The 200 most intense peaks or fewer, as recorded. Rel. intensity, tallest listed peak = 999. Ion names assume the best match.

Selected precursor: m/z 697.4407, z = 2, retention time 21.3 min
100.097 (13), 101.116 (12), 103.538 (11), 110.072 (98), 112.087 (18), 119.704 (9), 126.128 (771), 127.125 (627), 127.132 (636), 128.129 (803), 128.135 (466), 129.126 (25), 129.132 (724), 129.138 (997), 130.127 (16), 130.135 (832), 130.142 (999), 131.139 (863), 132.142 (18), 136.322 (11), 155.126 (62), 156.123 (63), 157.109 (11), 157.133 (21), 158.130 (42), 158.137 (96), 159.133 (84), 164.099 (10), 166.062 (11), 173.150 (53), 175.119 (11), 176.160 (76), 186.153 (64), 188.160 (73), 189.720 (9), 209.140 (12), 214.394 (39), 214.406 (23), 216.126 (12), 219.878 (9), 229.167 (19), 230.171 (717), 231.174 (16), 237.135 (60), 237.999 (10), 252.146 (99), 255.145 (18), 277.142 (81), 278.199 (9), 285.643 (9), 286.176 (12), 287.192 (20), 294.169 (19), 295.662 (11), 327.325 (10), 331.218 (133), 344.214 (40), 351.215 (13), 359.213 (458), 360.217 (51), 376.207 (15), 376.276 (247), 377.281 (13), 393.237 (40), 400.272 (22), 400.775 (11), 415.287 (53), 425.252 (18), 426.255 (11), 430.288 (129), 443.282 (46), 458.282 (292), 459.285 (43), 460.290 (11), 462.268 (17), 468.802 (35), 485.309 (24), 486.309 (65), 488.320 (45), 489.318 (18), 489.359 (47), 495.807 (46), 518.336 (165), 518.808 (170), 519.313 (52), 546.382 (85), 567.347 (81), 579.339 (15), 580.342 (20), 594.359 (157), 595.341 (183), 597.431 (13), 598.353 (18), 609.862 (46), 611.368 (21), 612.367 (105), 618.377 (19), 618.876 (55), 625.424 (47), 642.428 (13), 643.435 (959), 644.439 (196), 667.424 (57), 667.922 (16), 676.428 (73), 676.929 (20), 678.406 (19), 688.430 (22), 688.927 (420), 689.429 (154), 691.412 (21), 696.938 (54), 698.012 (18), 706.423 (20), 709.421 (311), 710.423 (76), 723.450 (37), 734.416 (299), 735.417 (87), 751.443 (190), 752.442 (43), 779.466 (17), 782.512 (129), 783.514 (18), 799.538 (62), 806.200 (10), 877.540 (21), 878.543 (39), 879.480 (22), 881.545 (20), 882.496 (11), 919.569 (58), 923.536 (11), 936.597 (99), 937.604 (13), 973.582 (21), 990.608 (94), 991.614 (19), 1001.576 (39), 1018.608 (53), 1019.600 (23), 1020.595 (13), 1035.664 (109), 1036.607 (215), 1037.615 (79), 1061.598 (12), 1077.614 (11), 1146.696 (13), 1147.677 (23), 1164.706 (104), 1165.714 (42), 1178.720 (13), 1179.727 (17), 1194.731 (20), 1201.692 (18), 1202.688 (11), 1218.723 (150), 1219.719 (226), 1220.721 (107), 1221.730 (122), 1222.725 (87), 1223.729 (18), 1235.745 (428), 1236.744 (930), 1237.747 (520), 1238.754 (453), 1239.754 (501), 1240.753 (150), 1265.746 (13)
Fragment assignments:
* 130.142 = reporter
* 129.138 = reporter
* 643.435 = y4
* 131.139 = reporter
* 130.135 = reporter
* 128.129 = reporter
* 126.128 = reporter
* 129.132 = reporter
* 230.171 = whole tag
* 127.132 = reporter
* 127.125 = reporter
* 128.135 = reporter
* 359.213 = b1
* 688.927 = p-NH3++
* 734.416 = b4-NH3
* 458.282 = b2
* 376.276 = y1
* 644.439 = y4 13C
* 751.443 = b4
* 595.341 = b3
* 518.336 = y7++
* 689.429 = p-NH3++ 13C
* 331.218 = a1
* 430.288 = a2
* 782.512 = y5-NH3
* 1035.664 = y7
* 936.597 = y6
* 110.072 = immonium H
* 990.608 = a7
* 735.417 = b4-NH3 13C
* 546.382 = y3
* 567.347 = a3
* 799.538 = y5
* 237.135 = internal-VH
* 919.569 = y6-NH3
* 1018.608 = b7
* 360.217 = b1 13C
* 489.359 = y2
* 625.424 = y4-H2O
* 459.285 = b2 13C
* 752.442 = b4 13C
* 393.237 = internal-VHR
* 1001.576 = b7-NH3
* 723.450 = a4
* 468.802 = y6++
* 129.126 = reporter
* 688.430 = p-H2O++
* 400.272 = y5++
* 294.169 = internal-HR
* 991.614 = a7 13C
* 112.087 = immonium R-NH3
* 132.142 = reporter 13C
* 783.514 = y5-NH3 13C
* 130.127 = reporter
* 231.174 = whole tag 13C
* 937.604 = y6 13C
* 377.281 = y1 13C
* 209.140 = internal-VH-CO
* 460.290 = b2 13C2
* 400.775 = y5++ 13C
Proposed sequence: [TMT6plex]-EVHRPGLK[TMT6plex]
Conf.: secure, 99%
Formula: C57[13C]8H110N16[15N]2O15
Explained intensity: 65%
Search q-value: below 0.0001
From protein: Large ribosomal subunit protein uL3-like (Rpl3l, E9PWZ3)
Stretches of unproven order: none

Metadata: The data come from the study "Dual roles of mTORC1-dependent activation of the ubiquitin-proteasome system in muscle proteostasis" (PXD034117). Source species: Mus musculus. Proteins were subjected to digestion with trypsin. Instrument = Q Exactive HF.